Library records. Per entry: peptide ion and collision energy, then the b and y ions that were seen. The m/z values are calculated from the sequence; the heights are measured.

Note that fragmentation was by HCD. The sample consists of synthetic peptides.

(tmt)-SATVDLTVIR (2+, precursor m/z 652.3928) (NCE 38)
[
175.119 / 64 y1
288.203 / 8 y2
317.202 / 22 b1
387.271 / 5 y3
388.239 / 15 b2
488.319 / 4 y4
489.287 / 22 b3
588.355 / 17 b4
601.403 / 100 y5
703.382 / 96 b5
716.430 / 8 y6
815.499 / 7 y7
816.466 / 23 b6
916.546 / 10 y8
917.514 / 30 b7
987.583 / 11 y9
1016.583 / 9 b8
]

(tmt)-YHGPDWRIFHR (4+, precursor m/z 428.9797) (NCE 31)
[
175.119 / 29 y1
265.650 / 41 b2(2+)
294.161 / 13 b3(2+)
312.178 / 5 y2
342.687 / 1 b4(2+)
364.719 / 2 y5(2+)
376.202 / 12 y8(3+)
381.196 / 2 b7(3+)
393.234 / 42 b1
395.209 / 3 y9(3+)
400.200 / 28 b5(2+)
440.895 / 2 y10(3+)
457.759 / 100 y6(2+)
459.246 / 7 y3
515.273 / 21 y7(2+)
530.292 / 16 b2
563.799 / 27 y8(2+)
571.291 / 3 b7(2+)
572.330 / 7 y4
587.314 / 12 b3
592.310 / 39 y9(2+)
627.833 / 1 b8(2+)
660.839 / 1 y10(2+)
701.367 / 4 b9(2+)
799.394 / 3 b5
]

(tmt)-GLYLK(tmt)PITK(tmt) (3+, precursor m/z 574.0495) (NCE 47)
[
287.192 / 67 b1
376.276 / 53 y1
400.276 / 82 b2
477.323 / 61 y2
517.344 / 24 b5(2+)
522.863 / 9 y5(2+)
563.339 / 100 b3
579.405 / 2 y6(2+)
590.407 / 15 y3
622.413 / 4 b7(2+)
660.936 / 3 y7(2+)
676.423 / 47 b4
687.460 / 99 y4
]